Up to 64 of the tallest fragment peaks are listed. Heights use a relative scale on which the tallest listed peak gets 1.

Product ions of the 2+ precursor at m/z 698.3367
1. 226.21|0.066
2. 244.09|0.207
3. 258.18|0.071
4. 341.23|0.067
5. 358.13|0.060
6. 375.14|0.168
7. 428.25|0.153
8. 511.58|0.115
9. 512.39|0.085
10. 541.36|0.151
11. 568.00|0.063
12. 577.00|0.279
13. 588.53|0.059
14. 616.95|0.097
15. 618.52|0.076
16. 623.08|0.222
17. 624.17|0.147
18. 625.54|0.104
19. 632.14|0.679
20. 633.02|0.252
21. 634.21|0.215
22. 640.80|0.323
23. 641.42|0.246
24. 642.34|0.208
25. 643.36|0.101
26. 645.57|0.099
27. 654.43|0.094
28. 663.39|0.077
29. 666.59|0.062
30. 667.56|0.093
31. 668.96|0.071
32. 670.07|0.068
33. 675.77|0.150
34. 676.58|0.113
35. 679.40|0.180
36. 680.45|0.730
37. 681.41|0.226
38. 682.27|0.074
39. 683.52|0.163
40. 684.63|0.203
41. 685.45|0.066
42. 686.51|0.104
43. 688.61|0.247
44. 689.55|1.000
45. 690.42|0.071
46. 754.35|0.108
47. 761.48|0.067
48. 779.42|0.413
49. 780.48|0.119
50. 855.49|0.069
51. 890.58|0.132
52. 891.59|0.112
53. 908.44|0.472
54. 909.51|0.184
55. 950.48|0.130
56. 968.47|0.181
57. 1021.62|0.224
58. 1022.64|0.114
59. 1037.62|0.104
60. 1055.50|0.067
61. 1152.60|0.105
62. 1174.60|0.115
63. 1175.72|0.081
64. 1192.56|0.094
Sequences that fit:
#1 DQMIEHTISH[Carbamidomethyl]K	0.65
#2 DQMIEHTISHK[Carbamidomethyl]	0.10
Measured neutral mass: 1394.659 Da
Assignments for the first candidate: 226.21 -> b2-H2O, 244.09 -> b2, 341.23 -> y2, 358.13 -> b3-NH3, 375.14 -> b3, 428.25 -> y3, 511.58 -> y8²⁺, 541.36 -> y4, 568.00 -> y9-H2O²⁺, 577.00 -> y9²⁺, 640.80 -> y10²⁺, 642.34 -> y5, 643.36 -> y5 13C, 689.55 -> precursor-H2O²⁺, 754.35 -> b6, 761.48 -> y6-H2O, 779.42 -> y6, 780.48 -> y6 13C, 855.49 -> b7, 908.44 -> y7, 909.51 -> y7 13C, 950.48 -> b8-H2O, 968.47 -> b8, 1021.62 -> y8, 1022.64 -> y8 13C, 1055.50 -> b9, 1152.60 -> y9

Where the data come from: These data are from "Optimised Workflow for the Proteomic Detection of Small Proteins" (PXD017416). In terms of species, the sample is from Bacillus subtilis subsp. subtilis str. 168. Digestion protease: trypsin. Fragmentation mode: CID. Expect fragment mass errors of up to 0.5 m/z.